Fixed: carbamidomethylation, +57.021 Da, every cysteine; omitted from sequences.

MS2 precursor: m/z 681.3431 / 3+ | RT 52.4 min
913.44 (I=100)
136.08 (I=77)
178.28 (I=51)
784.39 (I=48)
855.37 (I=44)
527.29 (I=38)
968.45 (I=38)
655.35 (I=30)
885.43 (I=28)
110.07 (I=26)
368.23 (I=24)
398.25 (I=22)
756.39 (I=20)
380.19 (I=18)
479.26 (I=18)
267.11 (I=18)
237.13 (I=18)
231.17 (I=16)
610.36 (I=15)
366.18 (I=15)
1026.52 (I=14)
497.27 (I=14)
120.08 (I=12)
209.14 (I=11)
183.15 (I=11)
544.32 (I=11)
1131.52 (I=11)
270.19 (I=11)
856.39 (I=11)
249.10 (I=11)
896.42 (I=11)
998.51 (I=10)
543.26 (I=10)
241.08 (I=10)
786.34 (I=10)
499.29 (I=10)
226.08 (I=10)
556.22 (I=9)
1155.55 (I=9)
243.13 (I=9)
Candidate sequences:
1) RLQEQEELENYIEHVL (99%)
Chemical formula: C89H140N24O31; Calculated mass: 2041.0116 Da; Backbone bonds with an ion: 12 of 15; Protein match: Neurosecretory protein VGF (VGF, O15240); Position in protein: 596-611; Precursor neutral mass: 2041.007 Da; Peptide ends: one end was not made by the enzyme; Order taken from the database: R1-L2, N10-Y11, V15-L16
Annotated peaks:
imm(H)	110.07
imm(Y)	136.08
int HV-CO	209.14
y2	231.17
int HV	237.13
int EL	243.13
int EH-H2O	249.10
int EH	267.11
b2	270.19
int EHV	366.18
y3	368.23
int IEH	380.19
b3	398.25
y4-H2O	479.26
y4	497.27
b4	527.29
int YIEH	543.26
y5	610.36
b5	655.35
b6	784.39
b7-NH3	896.42
b7	913.44
b8	1026.52
b9	1155.55

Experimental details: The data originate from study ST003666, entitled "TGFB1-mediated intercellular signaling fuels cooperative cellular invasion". Taxon: Homo sapiens. The sample: material: conditioned medium; strain: leader subpopulation. Digestion protease: trypsin. MS2 spectra: HCD, acquired on Thermo Orbitrap Fusion Lumos Tribrid.